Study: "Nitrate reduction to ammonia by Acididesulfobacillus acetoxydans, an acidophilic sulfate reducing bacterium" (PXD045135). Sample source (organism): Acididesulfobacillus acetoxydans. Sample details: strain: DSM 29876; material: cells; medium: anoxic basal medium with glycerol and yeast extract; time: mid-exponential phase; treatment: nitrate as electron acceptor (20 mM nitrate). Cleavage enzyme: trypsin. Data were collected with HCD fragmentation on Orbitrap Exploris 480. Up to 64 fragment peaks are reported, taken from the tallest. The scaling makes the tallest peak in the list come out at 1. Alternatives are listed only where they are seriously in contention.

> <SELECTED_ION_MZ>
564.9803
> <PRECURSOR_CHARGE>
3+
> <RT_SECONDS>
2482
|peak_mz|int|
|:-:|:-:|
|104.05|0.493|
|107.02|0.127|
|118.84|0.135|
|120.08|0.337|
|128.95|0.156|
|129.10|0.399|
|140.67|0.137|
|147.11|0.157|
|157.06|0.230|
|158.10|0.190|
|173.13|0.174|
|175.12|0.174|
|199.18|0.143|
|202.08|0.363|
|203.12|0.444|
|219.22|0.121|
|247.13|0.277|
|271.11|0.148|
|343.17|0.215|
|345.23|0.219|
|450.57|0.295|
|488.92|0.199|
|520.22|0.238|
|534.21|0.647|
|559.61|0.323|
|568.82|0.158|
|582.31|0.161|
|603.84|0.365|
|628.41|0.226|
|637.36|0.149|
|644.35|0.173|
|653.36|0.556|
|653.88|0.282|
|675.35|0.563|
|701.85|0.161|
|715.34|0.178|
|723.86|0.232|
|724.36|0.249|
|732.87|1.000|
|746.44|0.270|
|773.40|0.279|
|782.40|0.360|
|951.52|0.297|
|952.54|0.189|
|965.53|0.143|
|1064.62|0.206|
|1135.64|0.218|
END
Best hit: SNSVVAAIDKALDYVK, 99%
Monoisotopic mass: 1691.9094 Da
Precursor error: +5.7 ppm
Cleavages seen: 7 of 15
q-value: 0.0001
Organism: Acididesulfobacillus acetoxydans
Order not shown by the fragments: S1-N2, S3-V5, D9-A11, L12-V15
Peak labels:
y_1+ +K: 147.11
y_5+: 637.36
y_8+ +DKA: 951.52
y_9+ +I: 1064.62
y_10+ +A: 1135.64
y_11++ +A: 603.84
y_14++ +SVV: 746.44
b_2+ +SN: 202.08
y_1-H2O+: 129.10
b_3-H2O+: 271.11